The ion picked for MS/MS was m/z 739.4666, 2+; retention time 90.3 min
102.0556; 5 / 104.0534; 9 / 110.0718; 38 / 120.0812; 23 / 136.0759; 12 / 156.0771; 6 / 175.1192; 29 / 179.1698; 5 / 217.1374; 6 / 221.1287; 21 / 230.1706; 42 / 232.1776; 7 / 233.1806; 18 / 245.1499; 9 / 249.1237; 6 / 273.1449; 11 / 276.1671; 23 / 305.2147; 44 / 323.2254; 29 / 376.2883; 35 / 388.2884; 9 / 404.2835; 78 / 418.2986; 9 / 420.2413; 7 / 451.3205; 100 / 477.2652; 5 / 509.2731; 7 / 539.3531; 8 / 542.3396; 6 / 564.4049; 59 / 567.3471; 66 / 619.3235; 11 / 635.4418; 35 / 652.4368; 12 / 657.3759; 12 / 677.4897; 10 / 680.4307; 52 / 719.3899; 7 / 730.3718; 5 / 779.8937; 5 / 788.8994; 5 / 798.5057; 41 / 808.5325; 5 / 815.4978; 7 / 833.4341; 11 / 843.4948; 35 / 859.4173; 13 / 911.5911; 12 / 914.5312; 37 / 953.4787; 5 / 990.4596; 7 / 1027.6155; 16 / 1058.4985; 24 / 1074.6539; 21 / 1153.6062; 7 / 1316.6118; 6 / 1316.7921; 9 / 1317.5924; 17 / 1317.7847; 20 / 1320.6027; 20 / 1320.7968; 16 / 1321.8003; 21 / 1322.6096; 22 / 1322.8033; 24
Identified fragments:
ion	m/z
y1 +K(tmtpro)	451.3205
y2 +L	564.4049
y3 +A	635.4418
y4 +Y	798.5057
y5 +I	911.5911
y6 +Y	1074.6539
b1 +(tmtpro)-V	404.2835
b2 +Y	567.3471
b3 +I	680.4307
b4 +Y	843.4948
b5 +A	914.5312
b6 +L	1027.6155
a1	376.2883
a2	539.3531
a3	652.4368
a4	815.4978
imm(Y)	136.0759
whole tag	305.2147
Assignment: (tmtpro)-VYIYALK(tmtpro) 99%
Calculated mass: 1476.9201 Da | Precursor error: -1.0 ppm | Bond coverage: 6 of 6 | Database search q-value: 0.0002 | From protein: Exostosin-2 (EXT2, Q93063) | Position in protein: 106-112 | Observed mass: 1476.919 Da
Looks chimeric with: (tmtpro)-DFYEMLAER, 2+, precursor 739.37. Ions: y1 175.1192, y5 619.3235, b3 730.3718, b4 859.4173, b5 990.4596, y8 1058.4985

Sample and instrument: Sample details: organism: Homo sapiens; influenza A virus; strain: A549; material: cells; fraction: F13. Digestion of the proteins employed trypsin. The method of fragmentation was HCD.